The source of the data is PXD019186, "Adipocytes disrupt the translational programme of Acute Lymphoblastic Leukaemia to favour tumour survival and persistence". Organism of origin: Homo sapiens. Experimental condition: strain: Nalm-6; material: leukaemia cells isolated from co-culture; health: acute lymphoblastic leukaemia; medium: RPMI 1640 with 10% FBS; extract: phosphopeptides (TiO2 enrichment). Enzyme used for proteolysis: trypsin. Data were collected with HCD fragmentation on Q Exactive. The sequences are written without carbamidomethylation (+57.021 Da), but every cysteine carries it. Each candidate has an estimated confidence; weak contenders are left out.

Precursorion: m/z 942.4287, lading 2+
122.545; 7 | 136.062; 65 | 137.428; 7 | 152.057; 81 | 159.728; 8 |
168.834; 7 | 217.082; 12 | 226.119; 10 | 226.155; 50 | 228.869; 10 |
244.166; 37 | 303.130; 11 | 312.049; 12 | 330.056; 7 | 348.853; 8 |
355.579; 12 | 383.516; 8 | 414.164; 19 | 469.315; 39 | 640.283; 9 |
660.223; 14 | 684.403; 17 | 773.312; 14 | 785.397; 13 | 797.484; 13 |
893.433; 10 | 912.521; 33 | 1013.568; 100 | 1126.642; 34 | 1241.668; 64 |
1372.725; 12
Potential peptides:
- SES(+79.97)QMDITDINTPKPK (high)
Mods: phosphorylation on S3
Error: +2.4 ppm
Matched intensity: 65%
Cleavages seen: 10 of 15
Source protein: Neprilysin (MME, P08473)
Measured neutral mass: 1882.843 Da
Order not fixed by the main ion series: S1-E2, S3-Q4, N11-T12, P13-K14, P15-K16
Fragment matches: y2 244.166, y4 469.315, y6 684.403, y7 797.484, y8 912.521, y9 1013.568, y10 1126.642, y11 1241.668, y12 1372.725, b2 217.082, y2-H2O 226.155, y14-H3PO4++ 785.397, b4-H3PO4 414.164, b6-H3PO4 660.223, b7-H3PO4 773.312, precursor-H3PO4++ 893.433